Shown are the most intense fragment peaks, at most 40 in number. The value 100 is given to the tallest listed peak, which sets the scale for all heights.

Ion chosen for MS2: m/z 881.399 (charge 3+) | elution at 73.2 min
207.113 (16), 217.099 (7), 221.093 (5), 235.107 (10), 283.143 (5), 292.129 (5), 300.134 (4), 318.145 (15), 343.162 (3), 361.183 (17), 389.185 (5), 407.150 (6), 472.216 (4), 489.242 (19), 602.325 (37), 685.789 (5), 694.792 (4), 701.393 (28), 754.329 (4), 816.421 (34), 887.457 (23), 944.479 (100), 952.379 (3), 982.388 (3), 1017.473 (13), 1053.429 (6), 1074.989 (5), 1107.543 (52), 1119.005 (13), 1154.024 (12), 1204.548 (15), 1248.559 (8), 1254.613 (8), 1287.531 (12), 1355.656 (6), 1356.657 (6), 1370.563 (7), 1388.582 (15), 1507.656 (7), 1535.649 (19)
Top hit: FSTASDMRFEDTFYGADVIQGER
Estimated probability: 99%
Bonds covered: 14 of 22
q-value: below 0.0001
Protein: Lysine-specific demethylase 4C (Kdm4c, Q8VCD7)
Protein positions: 996-1018
Organism: Mus musculus
Measured neutral mass: 2641.175 Da
Residues the ladder does not order: F1-S2, A4-S5, M7-D11, G21-R23
Fragment assignments:
* 944.479 = y9
* 1107.543 = y10
* 602.325 = y5
* 816.421 = y7
* 701.393 = y6
* 887.457 = y8
* 489.242 = y4
* 1535.649 = b13
* 361.183 = y3
* 207.113 = a2
* 1388.582 = b12
* 318.145 = b3-H2O
* 1204.548 = y21²⁺
* 1017.473 = y17²⁺
* 1287.531 = b11
* 1154.024 = y20²⁺
* 235.107 = b2
* 1254.613 = y11
* 217.099 = b2-H2O
* 1370.563 = b12-H2O
* 1507.656 = a13
* 1356.657 = y12 iso1
* 1355.656 = y12
* 221.093 = internal-YG
* 292.129 = internal-YGA
* 1074.989 = y18²⁺
* 389.185 = b4-H2O
* 685.789 = b12-H2O²⁺
* 694.792 = b12²⁺
* 472.216 = y4-NH3
* 343.162 = internal-GADV

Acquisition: The sample analysed here came from Mus musculus. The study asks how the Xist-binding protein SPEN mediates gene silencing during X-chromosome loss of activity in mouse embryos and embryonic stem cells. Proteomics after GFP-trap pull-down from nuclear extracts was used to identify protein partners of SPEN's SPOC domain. Recorded for this sample: material: nuclear extract; extract: GFP-trap immunoprecipitate. Protease: trypsin. MS2 spectra: HCD, acquired on Q Exactive HF-X.